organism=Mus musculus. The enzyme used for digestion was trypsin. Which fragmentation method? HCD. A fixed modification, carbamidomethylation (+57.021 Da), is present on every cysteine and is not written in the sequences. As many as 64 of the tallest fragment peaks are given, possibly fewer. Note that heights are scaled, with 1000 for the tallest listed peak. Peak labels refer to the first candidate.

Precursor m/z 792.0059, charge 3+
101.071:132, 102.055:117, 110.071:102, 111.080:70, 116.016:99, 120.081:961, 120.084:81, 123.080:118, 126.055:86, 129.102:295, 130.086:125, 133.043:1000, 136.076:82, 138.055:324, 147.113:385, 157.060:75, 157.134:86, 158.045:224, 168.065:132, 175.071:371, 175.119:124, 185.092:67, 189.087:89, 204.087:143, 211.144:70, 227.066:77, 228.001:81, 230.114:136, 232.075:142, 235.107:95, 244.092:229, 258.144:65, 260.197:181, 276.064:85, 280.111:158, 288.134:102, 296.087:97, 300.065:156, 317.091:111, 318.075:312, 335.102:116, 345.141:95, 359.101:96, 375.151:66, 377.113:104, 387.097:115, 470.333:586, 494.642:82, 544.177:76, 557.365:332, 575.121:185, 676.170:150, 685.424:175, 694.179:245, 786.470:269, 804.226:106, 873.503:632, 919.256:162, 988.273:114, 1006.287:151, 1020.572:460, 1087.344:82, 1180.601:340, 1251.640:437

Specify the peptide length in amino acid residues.
20 residues.

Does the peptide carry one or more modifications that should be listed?
Yes, namely formylation on the N-terminus.

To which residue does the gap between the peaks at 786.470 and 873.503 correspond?
Spacing 87.033 -> serine (S), residue mass 87.032.

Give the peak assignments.
- 147.113: y1 +K
- 260.197: y2 +L
- 470.333: y4 +PL
- 557.365: y5 +S
- 685.424: y6 +Q
- 786.470: y7 +T
- 873.503: y8 +S
- 1020.572: y9 +F
- 1180.601: y10 +C
- 1251.640: y11 +A
- 158.045: b1 +(fo)-E
- 318.075: b2 +C
- 694.179: b5 +CDT
- 129.102: y1-H2O
- 130.086: y1-NH3
- 300.065: b2-H2O
- 575.121: b4-H2O
- 676.170: b5-H2O
- 804.226: b6-H2O
- 919.256: b7-H2O
- 1006.287: b8-H2O
- 185.092: int(SP)
- 189.087: int(ST)
- 211.144: int(PL)
- 230.114: int(TQ)
- 232.075: int(AC)
- 235.107: int(FS)
- 244.092: int(QD)
- 258.144: int(SVA)
- 276.064: int(CD)
- 345.141: int(DTQ)
- 359.101: int(CDT-H2O)
- 377.113: int(CDT)
- 101.071: imm. Q
- 102.055: imm. E
- 120.081: imm. F
- 133.043: imm. C(cam)

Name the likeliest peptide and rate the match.
(fo)-ECCDTQDSVACFSTQSPLLK, probability 85%; anything else, probability 15%